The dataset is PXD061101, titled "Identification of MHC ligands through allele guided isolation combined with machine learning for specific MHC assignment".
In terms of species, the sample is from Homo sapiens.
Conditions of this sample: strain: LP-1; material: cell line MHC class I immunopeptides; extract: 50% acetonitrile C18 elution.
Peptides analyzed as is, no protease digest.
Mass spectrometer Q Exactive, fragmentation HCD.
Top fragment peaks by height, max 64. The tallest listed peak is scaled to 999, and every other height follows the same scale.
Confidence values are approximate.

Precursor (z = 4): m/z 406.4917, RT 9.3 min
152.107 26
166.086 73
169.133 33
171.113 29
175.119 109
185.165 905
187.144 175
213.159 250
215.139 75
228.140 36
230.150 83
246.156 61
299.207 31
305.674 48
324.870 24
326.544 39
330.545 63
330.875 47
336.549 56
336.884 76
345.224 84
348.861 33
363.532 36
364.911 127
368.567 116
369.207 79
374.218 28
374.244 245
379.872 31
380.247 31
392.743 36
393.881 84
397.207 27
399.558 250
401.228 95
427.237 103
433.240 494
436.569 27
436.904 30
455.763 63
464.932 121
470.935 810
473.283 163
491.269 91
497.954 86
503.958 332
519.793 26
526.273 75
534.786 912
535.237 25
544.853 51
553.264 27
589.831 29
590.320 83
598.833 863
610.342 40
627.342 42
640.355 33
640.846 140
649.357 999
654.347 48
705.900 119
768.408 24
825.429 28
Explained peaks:
- internal VA, 171.113
- y1, 175.119
- a2, 185.165
- internal LT-CO, 187.144
- b2, 213.159
- internal LT, 215.139
- internal TK, 230.150
- y2, 246.156
- y5^2, 305.674
- y3, 345.224
- y11^3, 399.558
- y12^3, 433.240
- y13^3, 470.935
- y4, 473.283
- y9^2, 491.269
- y14^3, 503.958
- y10-NH3^2, 526.273
- y10^2, 534.786
- y11-H2O^2, 589.831
- y11-NH3^2, 590.320
- y11^2, 598.833
- y5, 610.342
- y12-H2O^2, 640.355
- y12-NH3^2, 640.846
- y12^2, 649.357
- y13^2, 705.900
- y7, 768.408
Best match: IVLTKSGRSAHQVAR
Est. probability: 0.99
Mods: none
Molecular formula: C69H123N25O20
Calculated monoisotopic mass: 1621.9376 Da
Error: +0.0 ppm
Intensity explained: 77%
Cleavages seen: 12 of 14
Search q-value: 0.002
From protein: Pyruvate kinase PKM (PKM, P14618)
Location: 429-443
Precursor neutral mass: 1621.938 Da